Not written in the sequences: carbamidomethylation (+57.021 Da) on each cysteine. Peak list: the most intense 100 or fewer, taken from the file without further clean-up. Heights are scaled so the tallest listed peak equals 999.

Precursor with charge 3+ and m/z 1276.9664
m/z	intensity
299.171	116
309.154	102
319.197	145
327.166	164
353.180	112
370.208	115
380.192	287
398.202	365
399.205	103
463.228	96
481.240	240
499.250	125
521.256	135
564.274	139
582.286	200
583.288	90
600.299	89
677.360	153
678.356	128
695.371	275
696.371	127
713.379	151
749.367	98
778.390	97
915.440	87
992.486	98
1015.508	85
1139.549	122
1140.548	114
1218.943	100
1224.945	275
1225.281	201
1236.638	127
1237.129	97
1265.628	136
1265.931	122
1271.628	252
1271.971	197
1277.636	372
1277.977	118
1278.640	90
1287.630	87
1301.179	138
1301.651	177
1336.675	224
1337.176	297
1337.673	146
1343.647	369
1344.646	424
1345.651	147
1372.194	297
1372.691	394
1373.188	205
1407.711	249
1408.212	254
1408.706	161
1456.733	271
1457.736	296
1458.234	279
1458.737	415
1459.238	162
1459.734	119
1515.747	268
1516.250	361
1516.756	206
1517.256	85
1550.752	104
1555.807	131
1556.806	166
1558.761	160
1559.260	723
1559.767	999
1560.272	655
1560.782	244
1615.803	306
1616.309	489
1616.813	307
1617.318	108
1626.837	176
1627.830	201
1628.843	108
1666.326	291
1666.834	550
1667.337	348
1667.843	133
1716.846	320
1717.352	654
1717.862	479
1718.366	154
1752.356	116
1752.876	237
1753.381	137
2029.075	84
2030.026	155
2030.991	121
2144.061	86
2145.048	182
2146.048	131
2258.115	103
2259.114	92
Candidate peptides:
  TGPAATTLSDTAAAETLIDSSEVAVIGFFKDVESDTAK, probability 99%
Modified residues: none
Molecular formula: C166H266N40O63
Calculated monoisotopic mass: 3827.8840 Da
Mass error: -1.7 ppm
Backbone bonds with an ion: 16 of 37
What each peak is: a4 299.171 | b4-H2O 309.154 | y3 319.197 | b4 327.166 | a5 370.208 | b5-H2O 380.192 | b5 398.202 | b5+i 399.205 | b6-H2O 481.240 | b6 499.250 | y5 521.256 | b7-H2O 582.286 | b7-H2O+i 583.288 | b7 600.299 | b8-H2O 695.371 | b8-H2O+i 696.371 | b8 713.379 | y7 749.367 | b10 915.440 | y9 992.486 | y10 1139.549 | y10+i 1140.548 | y12 1343.647 | y12+i 1344.646 | y12+2i 1345.651 | y13 1456.733 | y28^2 1457.736 | y28^2+i 1458.234 | y28^2+2i 1458.737 | y28^2+3i 1459.238 | y14 1555.807 | y14+i 1556.806 | y30^2 1558.761 | y15 1626.837 | y15+i 1627.830 | y15+2i 1628.843 | y20 2144.061 | y20+i 2145.048 | y20+2i 2146.048

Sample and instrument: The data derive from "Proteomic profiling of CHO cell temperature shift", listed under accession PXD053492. Source species: Cricetulus griseus. Digestion of the proteins employed trypsin. These are HCD spectra acquired on Orbitrap Eclipse.